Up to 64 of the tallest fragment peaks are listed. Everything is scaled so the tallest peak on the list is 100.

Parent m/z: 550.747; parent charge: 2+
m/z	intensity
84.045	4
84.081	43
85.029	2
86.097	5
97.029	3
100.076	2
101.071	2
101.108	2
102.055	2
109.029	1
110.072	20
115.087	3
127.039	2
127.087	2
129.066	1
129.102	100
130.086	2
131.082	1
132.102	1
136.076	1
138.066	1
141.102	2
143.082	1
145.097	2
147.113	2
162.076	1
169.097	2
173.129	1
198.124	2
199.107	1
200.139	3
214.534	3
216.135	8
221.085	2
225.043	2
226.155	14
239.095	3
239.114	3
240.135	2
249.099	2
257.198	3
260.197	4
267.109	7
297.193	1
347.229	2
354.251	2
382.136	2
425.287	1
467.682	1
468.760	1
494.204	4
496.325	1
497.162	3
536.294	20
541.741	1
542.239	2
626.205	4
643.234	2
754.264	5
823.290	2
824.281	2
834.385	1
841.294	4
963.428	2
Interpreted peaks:
- 132.102: y1 +L
- 260.197: y2 +K
- 347.229: y3 +S
- 834.385: y7
- 963.428: y8 +E
- 267.109: b2 +HE
- 382.136: b3 +D
- 497.162: b4 +D
- 626.205: b5 +E
- 754.264: b6 +Q
- 841.294: b7 +S
- 249.099: b2-H2O
- 823.290: b7-H2O
- 239.114: a2
- 541.741: p-H2O++
- 542.239: p-NH3++
- 84.045: Imm-E-H2O
- 84.081: Imm-K-NH3
- 86.097: Imm-L/I
- 101.071: Imm-Q
- 101.108: Imm-K
- 102.055: Imm-E
- 110.072: Imm-H
Proposed peptide: HEDDEQSKL (confidence 0.99)
Modified residues: none
Formula: C44H69N13O20
Calculated mass: 1099.4782 Da
Backbone bonds with an ion: 8 of 8
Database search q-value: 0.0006
Species: Homo sapiens
Precursor neutral mass: 1099.479 Da
Order not fixed by the main ion series: none

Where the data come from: The analysed material came from Homo sapiens. The sample: strain: HAP1; material: cultured cells; extract: HLA class I immunopeptides (W6/32 immunoprecipitation). Undigested sample; no protease applied. Acquisition details: instrument Q Exactive HF, fragmentation HCD.